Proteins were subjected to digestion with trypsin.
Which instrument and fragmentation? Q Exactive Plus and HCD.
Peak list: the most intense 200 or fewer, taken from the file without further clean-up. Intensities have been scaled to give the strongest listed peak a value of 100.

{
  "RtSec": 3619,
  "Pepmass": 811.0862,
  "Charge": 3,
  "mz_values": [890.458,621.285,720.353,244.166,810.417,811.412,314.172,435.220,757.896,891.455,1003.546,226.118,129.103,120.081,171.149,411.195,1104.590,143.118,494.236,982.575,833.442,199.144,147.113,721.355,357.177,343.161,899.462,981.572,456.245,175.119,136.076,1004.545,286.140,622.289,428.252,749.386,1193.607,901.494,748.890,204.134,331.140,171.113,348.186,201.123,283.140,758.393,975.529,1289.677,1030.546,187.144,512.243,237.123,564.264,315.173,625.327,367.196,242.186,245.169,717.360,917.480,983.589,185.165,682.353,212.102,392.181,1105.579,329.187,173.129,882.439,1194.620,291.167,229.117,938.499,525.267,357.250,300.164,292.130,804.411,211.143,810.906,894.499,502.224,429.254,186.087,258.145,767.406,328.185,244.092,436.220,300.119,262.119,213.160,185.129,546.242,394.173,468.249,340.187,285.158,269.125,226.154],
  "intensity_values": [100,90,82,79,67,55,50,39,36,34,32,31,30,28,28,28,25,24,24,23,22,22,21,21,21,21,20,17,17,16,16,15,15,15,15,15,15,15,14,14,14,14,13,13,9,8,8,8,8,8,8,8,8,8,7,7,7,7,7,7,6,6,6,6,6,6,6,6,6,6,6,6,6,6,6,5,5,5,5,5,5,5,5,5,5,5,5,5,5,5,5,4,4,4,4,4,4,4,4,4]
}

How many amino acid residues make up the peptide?
25 residues in total.

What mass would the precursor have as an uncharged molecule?
2430.237 Da, where the mass equals 3 times (m/z − 1.00728).

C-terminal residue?
The residue is lysine (K).

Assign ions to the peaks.
120.081 -> immonium F, 129.103 -> y(1)-H2O, 143.118 -> a(2), 147.113 -> y(1), 171.113 -> b(2), 173.129 -> int(SL-CO), 185.165 -> int(IV-CO), 186.087 -> int(QG), 201.123 -> int(SL), 204.134 -> y(2), 211.143 -> int(LP), 213.160 -> int(IV), 226.118 -> int(PQ), 258.145 -> a(3), 262.119 -> int(NF), 283.140 -> int(PQG), 285.158 -> int(GIN), 286.140 -> b(3), 291.167 -> y(3), 343.161 -> b(4), 348.186 -> y(4), 428.252 -> a(5), 429.254 -> a(5) M+1, 435.220 -> y(5), 436.220 -> y(5) M+1, 456.245 -> b(5), 512.243 -> int(PQGQT), 564.264 -> y(6), 621.285 -> y(7), 622.289 -> y(7) M+1, 625.327 -> int(PQGQTL), 717.360 -> b(7), 720.353 -> y(8), 721.355 -> y(8) M+1, 748.890 -> y(16)-H2O^2, 749.386 -> y(16)-NH3^2, 757.896 -> y(16)^2, 758.393 -> y(16)^2 M+1, 833.442 -> y(9), 890.458 -> y(10), 891.455 -> y(10) M+1, 899.462 -> b(9)-H2O, 917.480 -> b(9), 1003.546 -> y(11), 1004.545 -> y(11) M+1, 1104.590 -> y(12), 1289.677 -> y(14)

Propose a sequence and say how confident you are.
#1 AVDGINFSLPQGQTLGIVGESGSGK, 0.99

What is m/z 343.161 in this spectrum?
mz=343.161; ion=b(4); description=the first 4 residues (AVDG), charge 1+